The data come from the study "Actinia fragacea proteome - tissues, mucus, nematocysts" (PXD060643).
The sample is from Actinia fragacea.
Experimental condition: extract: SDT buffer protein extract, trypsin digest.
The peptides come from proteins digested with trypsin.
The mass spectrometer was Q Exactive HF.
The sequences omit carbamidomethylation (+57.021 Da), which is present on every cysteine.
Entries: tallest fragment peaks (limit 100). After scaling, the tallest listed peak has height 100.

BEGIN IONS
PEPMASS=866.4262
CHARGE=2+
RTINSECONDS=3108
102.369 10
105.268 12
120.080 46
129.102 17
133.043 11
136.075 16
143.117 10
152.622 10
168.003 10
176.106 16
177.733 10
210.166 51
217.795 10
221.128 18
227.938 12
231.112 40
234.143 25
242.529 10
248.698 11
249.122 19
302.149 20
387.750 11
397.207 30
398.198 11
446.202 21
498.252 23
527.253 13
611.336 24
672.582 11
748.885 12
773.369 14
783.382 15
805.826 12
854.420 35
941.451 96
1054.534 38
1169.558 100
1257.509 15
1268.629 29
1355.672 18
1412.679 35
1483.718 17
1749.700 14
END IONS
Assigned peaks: 234.143 (y2 +SK), 397.207 (y3 +Y), 498.252 (y4 +T), 611.336 (y5 +I), 783.382 (y7 +GD), 854.420 (y8 +A), 941.451 (y9 +S), 1054.534 (y10 +I), 1169.558 (y11 +D), 1268.629 (y12 +V), 1355.672 (y13 +S), 1412.679 (y14 +G), 1483.718 (y15 +A), 249.122 (b2 +FT), 129.102 (y1-H2O), 231.112 (b2-H2O), 302.149 (b3-H2O), 446.202 (b5-H2O), 221.128 (a2), 120.080 (F immonium), 136.075 (Y immonium)
Assignment: FTAGSVDISAGDITYSK
Chance of being right: 99%
Alternative assignments: nothing close
Elemental formula: C76H118N18O28
Monoisotopic mass: 1730.8363 Da
Precursor error: +0.9 ppm
Intensity explained: 70%
Bonds covered: 13 of 16
From protein: Aminopeptidase (LOC116307796, A0A6P8J852)
Position in protein: 107-123
Neutral mass: 1730.838 Da
Order not shown by the fragments: F1-T2, G11-D12, S16-K17